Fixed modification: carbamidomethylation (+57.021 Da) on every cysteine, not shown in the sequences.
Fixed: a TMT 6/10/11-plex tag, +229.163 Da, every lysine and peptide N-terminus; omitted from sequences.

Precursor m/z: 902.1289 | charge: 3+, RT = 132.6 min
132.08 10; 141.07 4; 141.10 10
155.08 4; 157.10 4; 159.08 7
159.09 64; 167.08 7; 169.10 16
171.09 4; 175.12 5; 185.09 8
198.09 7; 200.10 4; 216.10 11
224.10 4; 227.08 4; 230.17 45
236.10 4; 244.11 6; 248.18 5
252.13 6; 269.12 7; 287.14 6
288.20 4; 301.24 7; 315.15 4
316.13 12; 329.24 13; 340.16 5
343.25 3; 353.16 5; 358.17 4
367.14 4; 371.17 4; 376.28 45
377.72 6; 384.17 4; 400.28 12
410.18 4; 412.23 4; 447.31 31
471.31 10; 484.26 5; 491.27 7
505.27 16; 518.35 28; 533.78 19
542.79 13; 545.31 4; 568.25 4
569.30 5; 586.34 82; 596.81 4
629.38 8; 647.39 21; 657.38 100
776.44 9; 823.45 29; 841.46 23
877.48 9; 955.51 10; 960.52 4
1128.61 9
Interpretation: VAADAPSWGASAGAAPAM(+15.99)TEEAAK
Assignment confidence: very high
Lower-ranked matches: n/a
Bond coverage: 13 of 23
Protein: Uncharacterized protein (EHUX00137_LOCUS36643, A0A7S3WVM5)
Organism: Emiliania huxleyi
Observed mass: 2703.365 Da
Residues the ladder does not order: P6-S7, W8-A15, P16-M18
Peak assignments:
141.07,int. AS-H2O
141.10,int. AP-CO
157.10,int. PS-CO
159.08,int. AS
159.09,imm W
167.08,int. PS-H2O
169.10,int. AP
185.09,int. PS
198.09,int. GAS-H2O
200.10,int. AGA
216.10,int. GAS
230.17,cleaved tag
244.11,int. WG
287.14,int. GASA
301.24,a1
315.15,int. WGA
316.13,int. PAM(+15.99)
329.24,b1
353.16,int. PSW-H2O
371.17,int. PSW
376.28,y1
400.28,b2
447.31,y2
471.31,b3
518.35,y3
586.34,b4
596.81,y9^2+
629.38,y4-H2O
647.39,y4
657.38,b5
776.44,y5
823.45,b7-H2O
841.46,b7
877.48,y6
960.52,y7-CH4SO
1128.61,y9-CH4SO

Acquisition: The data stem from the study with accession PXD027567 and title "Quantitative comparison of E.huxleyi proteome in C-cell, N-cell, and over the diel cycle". Source organism: Emiliania huxleyi. Digestion: trypsin. Mass spectrometer: Q Exactive HF. Fragmentation method: HCD.